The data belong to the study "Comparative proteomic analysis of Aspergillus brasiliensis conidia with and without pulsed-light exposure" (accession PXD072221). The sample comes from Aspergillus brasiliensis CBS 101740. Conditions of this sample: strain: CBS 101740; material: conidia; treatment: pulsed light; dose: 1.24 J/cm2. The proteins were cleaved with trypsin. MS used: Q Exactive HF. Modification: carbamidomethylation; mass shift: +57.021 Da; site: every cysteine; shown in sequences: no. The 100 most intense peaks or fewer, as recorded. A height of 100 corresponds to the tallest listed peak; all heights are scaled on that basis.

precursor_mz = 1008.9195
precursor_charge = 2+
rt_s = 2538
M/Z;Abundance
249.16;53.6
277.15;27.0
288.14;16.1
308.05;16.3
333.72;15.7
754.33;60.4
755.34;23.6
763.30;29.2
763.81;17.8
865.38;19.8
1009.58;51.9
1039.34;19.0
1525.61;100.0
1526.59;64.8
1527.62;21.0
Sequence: LYGSAPADEDDEPSGHDEL [60%]; other [40%]
Precursor neutral mass: 2015.824 Da
Assignments:
249.16 a2
277.15 b2
754.33 y7
755.34 y7 isotope
763.30 y14 2+
865.38 y8-H2O
1525.61 y14